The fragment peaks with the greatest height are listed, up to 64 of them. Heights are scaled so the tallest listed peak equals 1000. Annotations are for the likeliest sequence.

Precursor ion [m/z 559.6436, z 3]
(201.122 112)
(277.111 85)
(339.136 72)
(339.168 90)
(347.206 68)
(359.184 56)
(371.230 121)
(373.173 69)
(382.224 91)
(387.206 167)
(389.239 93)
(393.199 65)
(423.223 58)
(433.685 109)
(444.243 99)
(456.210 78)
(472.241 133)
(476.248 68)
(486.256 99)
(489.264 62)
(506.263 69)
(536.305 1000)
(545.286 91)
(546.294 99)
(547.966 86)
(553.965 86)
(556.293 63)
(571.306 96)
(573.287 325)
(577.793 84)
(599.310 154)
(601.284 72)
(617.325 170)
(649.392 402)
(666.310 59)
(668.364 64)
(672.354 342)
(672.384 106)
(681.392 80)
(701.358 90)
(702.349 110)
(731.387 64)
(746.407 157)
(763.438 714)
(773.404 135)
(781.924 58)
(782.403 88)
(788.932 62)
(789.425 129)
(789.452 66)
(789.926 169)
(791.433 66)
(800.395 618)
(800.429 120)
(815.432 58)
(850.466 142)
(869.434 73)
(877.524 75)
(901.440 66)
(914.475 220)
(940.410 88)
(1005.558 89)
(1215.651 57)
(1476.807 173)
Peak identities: 201.122 = b2 | 371.230 = y3-H2O | 373.173 = internal DKE | 382.224 = y6^2 | 389.239 = y3 | 444.243 = b4 | 472.241 = internal DKEV | 486.256 = internal KEVQ[Deamidated] | 536.305 = y4 | 553.965 = p-NH3^3 | 571.306 = b10^2 | 573.287 = b5 | 649.392 = y5 | 672.354 = b6 | 672.384 = y11-H2O^2 | 681.392 = y11^2 | 746.407 = y6-NH3 | 763.438 = y6 | 789.425 = y13^2 | 789.926 = y13^2 iso1 | 914.475 = b8 | 1005.558 = y8 | 1215.651 = y10-H2O | 1476.807 = y12
Rank 1: VTDKEVQ[Deamidated]INIFEIK (fairly confident)
Modified residues: deamidation on Q7; Formula: C76H125N17O25; Calculated mass: 1675.9033 Da; Precursor mass error: +3.4 ppm; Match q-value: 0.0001; Species: Flavobacterium johnsoniae

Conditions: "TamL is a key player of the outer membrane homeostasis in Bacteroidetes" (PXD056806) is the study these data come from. Organism of origin: Flavobacterium johnsoniae. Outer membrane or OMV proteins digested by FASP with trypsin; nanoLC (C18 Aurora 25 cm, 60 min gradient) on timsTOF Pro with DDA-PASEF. Experimental condition: medium: CYE medium. The protein sample was treated with trypsin for digestion. Analysis was carried out on timsTOF Pro.